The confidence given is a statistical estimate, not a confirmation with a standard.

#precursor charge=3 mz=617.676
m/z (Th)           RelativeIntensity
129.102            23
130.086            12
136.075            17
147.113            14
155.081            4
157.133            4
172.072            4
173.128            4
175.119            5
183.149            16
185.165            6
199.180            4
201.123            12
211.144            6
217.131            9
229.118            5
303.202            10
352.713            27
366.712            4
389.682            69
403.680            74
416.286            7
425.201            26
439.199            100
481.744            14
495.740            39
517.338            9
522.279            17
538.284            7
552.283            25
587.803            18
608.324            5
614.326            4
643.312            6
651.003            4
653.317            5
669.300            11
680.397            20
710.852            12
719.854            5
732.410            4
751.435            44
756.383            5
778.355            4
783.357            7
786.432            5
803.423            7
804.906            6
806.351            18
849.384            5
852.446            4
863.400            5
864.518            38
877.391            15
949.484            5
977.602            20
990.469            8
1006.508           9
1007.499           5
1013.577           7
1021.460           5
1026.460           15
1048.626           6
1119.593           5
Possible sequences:
#1 VREHPILGPYVQDLSK - 90%
PTMs: none
Chemical formula: C84H135N23O24
Theoretical neutral mass: 1850.0050 Da
Backbone bonds with an ion: 6 of 15
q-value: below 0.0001
Organism: Mus musculus
Observed mass: 1850.006 Da
Peaks accounted for: 129.102: y1-H2O, 522.279: b4, 136.075: immonium Y, 147.113: y1, 130.086: y1-NH3, 1006.508: y9, 1119.593: y10, 608.324: y11-NH3 2+, 949.484: y8, 732.410: b6, 366.712: b6 2+, 852.446: y7

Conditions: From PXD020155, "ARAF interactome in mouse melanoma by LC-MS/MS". This one is from Mus musculus. NP40 lysis; anti-ARAF immunoprecipitation with protein-A magnetic beads; on-bead trypsin/LysC digestion; C18 StageTip desalting; nanoLC on a 50 cm C18 column; Q Exactive HF-X, data-dependent top-20 HCD, label-free. Sample details: strain: NRAS-mutated mouse melanoma cells; material: cultured melanoma cells; medium: HAM F-12 with 10% fetal bovine serum; extract: anti-ARAF immunoprecipitation, on-bead tryptic digest. Digestion was done with trypsin. Data were collected with HCD fragmentation on Q Exactive HF-X.